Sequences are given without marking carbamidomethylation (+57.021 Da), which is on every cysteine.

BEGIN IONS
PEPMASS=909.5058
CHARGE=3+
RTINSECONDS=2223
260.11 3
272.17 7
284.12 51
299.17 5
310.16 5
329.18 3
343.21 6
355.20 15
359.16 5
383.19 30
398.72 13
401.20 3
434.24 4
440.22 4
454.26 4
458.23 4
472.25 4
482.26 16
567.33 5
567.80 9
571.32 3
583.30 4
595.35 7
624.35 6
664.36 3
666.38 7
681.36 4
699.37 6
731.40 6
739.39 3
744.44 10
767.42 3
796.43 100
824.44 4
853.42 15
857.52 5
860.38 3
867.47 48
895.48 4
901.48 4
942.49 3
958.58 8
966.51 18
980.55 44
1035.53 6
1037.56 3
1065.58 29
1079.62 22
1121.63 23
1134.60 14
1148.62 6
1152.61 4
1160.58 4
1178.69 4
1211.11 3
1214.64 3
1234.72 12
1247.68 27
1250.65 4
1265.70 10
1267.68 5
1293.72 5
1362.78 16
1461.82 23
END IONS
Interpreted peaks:
y2 +PR 272.17
y3 +A 343.21
y4 +E 472.25
y5 +V 571.32
y6 +Q 699.37
y7 +P 796.43
y7^2+ 398.72
y8 +A 867.47
y8^2+ 434.24
y9 +L 980.55
y10 +V 1079.62
y11 +V 1178.69
y12 +D 1293.72
y14 +PA 1461.82
y14^2+ 731.40
b3 +AVQ 299.17
b6 +AEK(bio) 853.42
b7 +L 966.51
b8 +V 1065.58
b9 +S 1152.61
b10 +I 1265.70
b14^2+ 824.44
y6-H2O 681.36
y9-NH3^2+ 482.26
b9-H2O 1134.60
b9-H2O^2+ 567.80
b10-H2O 1247.68
b10-H2O^2+ 624.35
b23-H2O^2+ 1267.68
PAD internal 284.12
PADV internal 383.19
K(bio)LV internal 567.33
PADVVL internal 595.35
Interpretation: AVQAEK(bio)LVSIPADVVLAPQVEAPR (90%)
Mods: biotinylation on K6
Molecular formula: C122H204N32O36S
Intensity explained: 75%
From protein: Phosphoribosyl transferase (HNV28_31810, A0A7Y4IP55)
Location: 42-65
Protein's organism: Myxococcus xanthus
Measured neutral mass: 2725.496 Da
Termini: one end was not made by the enzyme
Order not shown by the fragments: A1-Q3, A4-K6, P11-A12, P23-R24

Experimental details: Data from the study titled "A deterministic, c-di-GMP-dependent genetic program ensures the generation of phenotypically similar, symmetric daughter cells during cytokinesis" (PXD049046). Organism: Myxococcus xanthus. Sample details: material: cells; treatment: biotin 100 µM and cephalexin 35 µg/ml; time: 4 h; medium: 1% CTT liquid medium; extract: streptavidin enrichment of biotinylated proteins, on-bead tryptic digest. Cleaved with trypsin. MS/MS on Orbitrap Exploris 480, fragmentation by HCD.